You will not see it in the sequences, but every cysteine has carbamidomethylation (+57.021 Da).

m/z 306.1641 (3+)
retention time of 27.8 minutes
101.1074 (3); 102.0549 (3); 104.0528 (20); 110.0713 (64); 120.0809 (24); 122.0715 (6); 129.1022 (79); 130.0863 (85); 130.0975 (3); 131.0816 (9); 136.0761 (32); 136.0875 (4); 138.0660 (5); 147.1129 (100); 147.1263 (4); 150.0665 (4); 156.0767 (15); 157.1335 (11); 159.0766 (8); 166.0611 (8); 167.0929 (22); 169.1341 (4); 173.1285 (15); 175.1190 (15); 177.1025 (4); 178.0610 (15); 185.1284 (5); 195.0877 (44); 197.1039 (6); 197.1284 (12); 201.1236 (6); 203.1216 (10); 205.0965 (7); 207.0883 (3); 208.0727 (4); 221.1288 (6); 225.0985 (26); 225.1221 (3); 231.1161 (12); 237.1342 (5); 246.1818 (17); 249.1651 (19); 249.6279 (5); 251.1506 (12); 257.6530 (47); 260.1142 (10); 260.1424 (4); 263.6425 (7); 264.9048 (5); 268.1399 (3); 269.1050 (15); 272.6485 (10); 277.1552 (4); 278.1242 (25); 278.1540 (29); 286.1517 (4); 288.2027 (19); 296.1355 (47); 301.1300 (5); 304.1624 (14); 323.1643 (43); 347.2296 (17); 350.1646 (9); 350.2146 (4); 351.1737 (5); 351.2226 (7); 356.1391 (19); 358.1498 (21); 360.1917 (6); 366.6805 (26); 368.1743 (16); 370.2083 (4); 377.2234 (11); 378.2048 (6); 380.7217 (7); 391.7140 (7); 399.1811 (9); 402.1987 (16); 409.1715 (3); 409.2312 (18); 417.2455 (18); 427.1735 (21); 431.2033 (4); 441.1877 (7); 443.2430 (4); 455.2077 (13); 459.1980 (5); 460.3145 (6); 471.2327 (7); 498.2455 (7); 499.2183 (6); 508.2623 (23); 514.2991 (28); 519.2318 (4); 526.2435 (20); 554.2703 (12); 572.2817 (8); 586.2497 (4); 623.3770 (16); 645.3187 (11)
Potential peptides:
* LASHMVMK | near certain, 99%
Modifications: none
Calculated monoisotopic mass: 915.4670 Da
Error: +3.7 ppm
Intensity explained: 41%
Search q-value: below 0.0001
Source protein: Apolipoprotein L2 (APOL2, Q9BQE5)
Protein's organism: Homo sapiens
Measured neutral mass: 915.470 Da
Order not fixed by the main ion series: none
Annotated peaks: 101.1074 [imm(K)] | 104.0528 [imm(M)] | 110.0713 [imm(H)] | 129.1022 [y1-18] | 130.0863 [y1-17] | 147.1129 [y1] | 157.1335 [a2] | 185.1284 [b2] | 260.1424 [y2-18] | 278.1540 [y2] | 323.1643 [y5^2] | 356.1391 [int. SHM] | 360.1917 [y3-17] | 366.6805 [y6^2] | 368.1743 [int. HMV] | 377.2234 [y3] | 402.1987 [y7^2] | 427.1735 [int. ASHM] | 455.2077 [int. SHMV] | 499.2183 [int. HMVM] | 508.2623 [y4] | 645.3187 [y5]
Likely interfering peptide: TGHYLTVK [z=3] - 159.0766 [b2] | 246.1818 [y2] | 296.1355 [b3] | 347.2296 [y3] | 459.1980 [b4] | 460.3145 [y4] | 572.2817 [b5] | 623.3770 [y5]

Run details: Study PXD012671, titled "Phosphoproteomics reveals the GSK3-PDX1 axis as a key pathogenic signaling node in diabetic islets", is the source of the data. Species in the dataset: Homo sapiens and Mus musculus. Conditions of this sample: material: pancreatic islets. The proteins underwent trypsin digestion. Measured on Q Exactive (HCD).